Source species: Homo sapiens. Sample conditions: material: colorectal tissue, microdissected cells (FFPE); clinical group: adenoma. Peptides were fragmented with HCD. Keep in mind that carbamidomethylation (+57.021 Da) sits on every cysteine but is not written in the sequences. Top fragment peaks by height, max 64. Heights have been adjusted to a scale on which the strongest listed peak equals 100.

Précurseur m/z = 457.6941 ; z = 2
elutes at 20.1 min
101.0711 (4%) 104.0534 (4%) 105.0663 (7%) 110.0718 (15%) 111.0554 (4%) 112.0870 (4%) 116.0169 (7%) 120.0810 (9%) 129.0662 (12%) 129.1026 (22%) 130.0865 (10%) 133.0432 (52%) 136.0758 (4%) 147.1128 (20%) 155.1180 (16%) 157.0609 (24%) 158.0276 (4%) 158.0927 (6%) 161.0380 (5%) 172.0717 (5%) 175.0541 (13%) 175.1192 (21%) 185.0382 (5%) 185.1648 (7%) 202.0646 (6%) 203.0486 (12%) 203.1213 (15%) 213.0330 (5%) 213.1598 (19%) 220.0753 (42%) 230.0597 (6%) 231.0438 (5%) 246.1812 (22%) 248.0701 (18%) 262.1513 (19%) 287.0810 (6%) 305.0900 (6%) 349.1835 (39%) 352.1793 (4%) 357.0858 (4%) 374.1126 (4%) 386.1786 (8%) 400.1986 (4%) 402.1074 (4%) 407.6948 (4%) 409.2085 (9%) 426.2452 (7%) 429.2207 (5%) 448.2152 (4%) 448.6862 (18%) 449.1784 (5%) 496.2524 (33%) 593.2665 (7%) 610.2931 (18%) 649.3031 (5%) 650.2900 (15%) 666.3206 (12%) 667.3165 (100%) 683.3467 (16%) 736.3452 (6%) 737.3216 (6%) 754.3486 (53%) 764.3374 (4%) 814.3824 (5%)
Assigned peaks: y1 +R (175.12), y2 +S (262.15), y3 +S (349.18), y4 +F (496.25), y5 +N (610.29), y6 +G (667.32), y7 +S (754.35), b2 +CS (248.07), b3 +G (305.09), y1-17 (158.09), y5-17 (593.27), y6-18 (649.30), y6-17 (650.29), y7-18 (736.35), y7-17 (737.32), b2-18 (230.06), b3-18 (287.08), b4-17 (402.11), a1 (133.04), a2 (220.08), precursor-18(2+) (448.69), precursor-17(2+) (449.18), internal-GN (172.07), imm(R-17) (112.09), imm(F) (120.08)
Putative peptide: CSGNFSSR (confidence 99%)
Mods: only the fixed ones | Formula: C35H55N13O14S | Calculated monoisotopic mass: 913.3712 Da | Error: +2.7 ppm | Explained intensity: 58% | Neutral mass: 913.374 Da